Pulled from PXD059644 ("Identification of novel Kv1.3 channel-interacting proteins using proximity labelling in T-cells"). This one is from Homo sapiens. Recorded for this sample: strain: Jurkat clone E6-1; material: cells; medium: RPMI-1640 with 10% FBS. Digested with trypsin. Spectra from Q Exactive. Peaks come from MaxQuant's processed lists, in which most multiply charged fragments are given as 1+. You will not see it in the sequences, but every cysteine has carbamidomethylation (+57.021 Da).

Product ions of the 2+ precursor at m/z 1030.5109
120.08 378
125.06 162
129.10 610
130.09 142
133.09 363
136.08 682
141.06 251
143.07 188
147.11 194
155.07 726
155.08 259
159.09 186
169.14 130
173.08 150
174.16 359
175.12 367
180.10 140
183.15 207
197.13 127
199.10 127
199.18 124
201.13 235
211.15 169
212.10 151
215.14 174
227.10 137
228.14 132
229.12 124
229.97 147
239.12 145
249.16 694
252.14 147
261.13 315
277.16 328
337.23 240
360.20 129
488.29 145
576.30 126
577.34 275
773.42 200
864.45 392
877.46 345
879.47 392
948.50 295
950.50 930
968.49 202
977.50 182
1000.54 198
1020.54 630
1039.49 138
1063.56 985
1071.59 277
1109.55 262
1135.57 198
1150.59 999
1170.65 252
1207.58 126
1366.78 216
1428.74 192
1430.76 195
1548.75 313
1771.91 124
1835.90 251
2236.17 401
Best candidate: PGPLFNNNADGVATDITSTR - good
Calculated mass: 2058.9970 Da; Precursor error: +4.9 ppm; Bond coverage: 8 of 19; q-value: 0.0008; Taxon: Homo sapiens; Precursor neutral mass: 2059.007 Da; Termini: one end was not made by the enzyme; Order not shown by the fragments: P1-G2, L4-F5, N6-A9, G11-V12, A13-D15, I16-T19
Identified fragments: 175.12 is y1 +R | 577.34 is y5 | 864.45 is y8 +ATD | 1020.54 is y10 +GV | 1135.57 is y11 +D | 1548.75 is y15 | 155.08 is b2 +PG | 252.14 is b3 +P | 120.08 is immonium F